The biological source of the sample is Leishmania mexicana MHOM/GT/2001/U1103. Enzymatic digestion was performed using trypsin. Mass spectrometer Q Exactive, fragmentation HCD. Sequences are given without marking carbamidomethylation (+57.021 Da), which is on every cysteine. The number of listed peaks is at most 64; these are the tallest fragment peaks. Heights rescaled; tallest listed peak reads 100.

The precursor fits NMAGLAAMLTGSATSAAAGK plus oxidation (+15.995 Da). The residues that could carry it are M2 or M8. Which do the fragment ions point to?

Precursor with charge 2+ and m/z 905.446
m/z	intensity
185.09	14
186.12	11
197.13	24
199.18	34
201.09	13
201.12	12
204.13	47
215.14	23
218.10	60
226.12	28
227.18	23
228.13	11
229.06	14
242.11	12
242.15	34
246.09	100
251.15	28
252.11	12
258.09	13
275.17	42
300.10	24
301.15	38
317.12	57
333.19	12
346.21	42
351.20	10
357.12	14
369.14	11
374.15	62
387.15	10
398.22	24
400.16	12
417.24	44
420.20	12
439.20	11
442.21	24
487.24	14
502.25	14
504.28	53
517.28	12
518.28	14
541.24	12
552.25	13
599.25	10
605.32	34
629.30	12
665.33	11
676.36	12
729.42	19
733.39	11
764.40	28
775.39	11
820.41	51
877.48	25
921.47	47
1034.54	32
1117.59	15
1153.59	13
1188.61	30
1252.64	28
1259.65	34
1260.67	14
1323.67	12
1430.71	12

b2 at 246.09, b3 at 317.12 and b4 at 374.15 can be explained by M8 but not by M2. Modified at M8: NMAGLAAM[Oxidation]LTGSATSAAAGK.

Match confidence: secure, 99%
Identified fragments: 204.13 [y2]; 275.17 [y3]; 346.21 [y4]; 417.24 [y5]; 504.28 [y6]; 605.32 [y7]; 676.36 [y8]; 820.41 [y10]; 921.47 [y11]; 1034.54 [y12]; 1252.64 [y14]; 1323.67 [y15]; 246.09 [b2]; 317.12 [b3]; 374.15 [b4]; 487.24 [b5]; 629.30 [b7]; 186.12 [y2-18]; 1117.59 [y13-64]; 1188.61 [y14-64]; 1259.65 [y15-64]; 229.06 [b2-17]; 300.10 [b3-17]; 357.12 [b4-17]; 541.24 [b6-17]; 218.10 [a2]; 197.13 [internal-LT-18]; 215.14 [internal-LT]; 242.15 [internal-AGL]; 301.15 [internal-SAAA]